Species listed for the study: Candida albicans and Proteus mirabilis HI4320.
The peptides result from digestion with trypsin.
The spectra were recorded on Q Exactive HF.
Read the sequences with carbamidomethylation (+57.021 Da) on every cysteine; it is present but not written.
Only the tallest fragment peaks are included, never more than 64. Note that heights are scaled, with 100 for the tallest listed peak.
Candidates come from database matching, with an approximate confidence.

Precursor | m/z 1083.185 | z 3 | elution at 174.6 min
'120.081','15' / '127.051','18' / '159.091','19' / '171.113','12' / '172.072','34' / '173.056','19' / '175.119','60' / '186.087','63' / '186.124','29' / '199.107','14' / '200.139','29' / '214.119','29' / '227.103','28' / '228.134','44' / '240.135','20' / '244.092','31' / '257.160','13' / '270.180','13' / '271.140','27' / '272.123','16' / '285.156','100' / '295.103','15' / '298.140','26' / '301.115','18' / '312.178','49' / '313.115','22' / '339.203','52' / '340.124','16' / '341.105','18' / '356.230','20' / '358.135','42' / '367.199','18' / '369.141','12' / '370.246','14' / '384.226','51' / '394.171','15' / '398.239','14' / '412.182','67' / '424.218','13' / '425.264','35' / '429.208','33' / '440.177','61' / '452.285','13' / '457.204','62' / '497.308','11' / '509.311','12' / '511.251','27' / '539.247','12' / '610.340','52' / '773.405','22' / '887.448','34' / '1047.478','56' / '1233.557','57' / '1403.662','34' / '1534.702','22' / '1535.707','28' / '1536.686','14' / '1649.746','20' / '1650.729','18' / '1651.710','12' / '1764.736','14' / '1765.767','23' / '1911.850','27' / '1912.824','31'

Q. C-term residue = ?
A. Arginine, written R.

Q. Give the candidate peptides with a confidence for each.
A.
  GDANVVGNLVGLNIFDDMGLWCNYGQLHR, probability 99%

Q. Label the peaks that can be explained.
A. 120.081 -> immonium F, 159.091 -> immonium W, 171.113 -> int(GL), 172.072 -> int(GN), 173.056 -> b2, 175.119 -> y1, 186.087 -> int(AN), 186.124 -> int(NV-CO), 200.139 -> int(NL-CO), 214.119 -> int(NV), 228.134 -> int(NL), 244.092 -> b3, 270.180 -> int(LVG), 271.140 -> int(VGN), 285.156 -> int(ANV), 301.115 -> int(DAN), 312.178 -> y2, 340.124 -> b4-H2O, 341.105 -> b4-NH3, 358.135 -> b4, 384.226 -> int(ANVV), 398.239 -> int(GLNI), 425.264 -> y3, 429.208 -> a5, 440.177 -> b5-NH3, 457.204 -> b5, 539.247 -> b6-NH3, 610.340 -> y5, 773.405 -> y6, 887.448 -> y7, 1047.478 -> y8, 1233.557 -> y9, 1403.662 -> y11, 1534.702 -> y12, 1535.707 -> y12 13C